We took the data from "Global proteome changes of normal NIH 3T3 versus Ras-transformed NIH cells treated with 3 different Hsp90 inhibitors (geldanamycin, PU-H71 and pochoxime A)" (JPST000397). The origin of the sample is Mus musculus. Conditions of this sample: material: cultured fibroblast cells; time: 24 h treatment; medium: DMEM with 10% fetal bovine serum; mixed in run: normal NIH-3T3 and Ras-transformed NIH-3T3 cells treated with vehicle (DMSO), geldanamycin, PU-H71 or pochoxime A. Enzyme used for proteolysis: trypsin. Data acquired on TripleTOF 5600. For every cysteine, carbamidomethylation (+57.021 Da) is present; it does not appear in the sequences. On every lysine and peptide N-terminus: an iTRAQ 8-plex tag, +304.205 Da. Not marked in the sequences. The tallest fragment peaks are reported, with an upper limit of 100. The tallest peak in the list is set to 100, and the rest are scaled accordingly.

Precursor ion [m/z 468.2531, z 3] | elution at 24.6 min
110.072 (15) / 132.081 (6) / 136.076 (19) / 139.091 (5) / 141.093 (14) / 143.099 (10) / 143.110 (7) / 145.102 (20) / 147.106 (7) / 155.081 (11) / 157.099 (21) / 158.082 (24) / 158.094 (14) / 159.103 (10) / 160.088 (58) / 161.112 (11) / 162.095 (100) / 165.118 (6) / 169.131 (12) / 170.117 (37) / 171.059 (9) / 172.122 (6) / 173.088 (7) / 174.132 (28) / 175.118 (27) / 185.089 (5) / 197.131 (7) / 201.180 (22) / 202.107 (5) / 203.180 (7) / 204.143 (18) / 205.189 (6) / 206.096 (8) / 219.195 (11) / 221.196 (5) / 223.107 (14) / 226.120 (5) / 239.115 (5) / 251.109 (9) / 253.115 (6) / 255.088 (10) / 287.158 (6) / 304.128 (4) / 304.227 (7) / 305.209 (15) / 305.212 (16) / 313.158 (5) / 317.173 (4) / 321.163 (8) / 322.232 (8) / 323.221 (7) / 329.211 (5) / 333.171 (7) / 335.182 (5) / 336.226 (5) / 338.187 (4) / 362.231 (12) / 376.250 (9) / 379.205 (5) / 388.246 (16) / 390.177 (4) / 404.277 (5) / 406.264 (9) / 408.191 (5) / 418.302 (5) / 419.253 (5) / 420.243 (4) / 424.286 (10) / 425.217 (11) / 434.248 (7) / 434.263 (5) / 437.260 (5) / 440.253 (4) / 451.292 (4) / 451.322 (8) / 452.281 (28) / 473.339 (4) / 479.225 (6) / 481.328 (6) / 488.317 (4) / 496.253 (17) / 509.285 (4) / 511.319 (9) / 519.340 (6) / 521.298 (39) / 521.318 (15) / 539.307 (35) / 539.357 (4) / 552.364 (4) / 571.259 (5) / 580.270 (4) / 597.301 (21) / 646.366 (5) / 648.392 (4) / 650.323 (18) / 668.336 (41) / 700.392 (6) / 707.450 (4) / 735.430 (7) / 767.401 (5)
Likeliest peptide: FSPVATASYR (probable)
Theoretical neutral mass: 1401.7559 Da; Error: -13.1 ppm; Bond coverage: 9 of 9; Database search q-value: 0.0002; From protein: DNA-directed RNA polymerases I and III subunit RPAC1 (Polr1c, P52432); Residues: 225-234; Species: Mus musculus
Ions assigned: 136.076 immonium Y, 158.094 y1-NH3, 175.118 y1, 305.212 whole tag, 338.187 y2, 408.191 y3-NH3, 424.286 a1, 425.217 y3, 440.253 int PVATA, 452.281 b1, 479.225 y4-NH3, 496.253 y4, 511.319 a2, 521.298 b2-H2O, 539.307 b2, 580.270 y5-NH3, 597.301 y5, 650.323 y6-H2O, 668.336 y6, 735.430 b4, 767.401 y7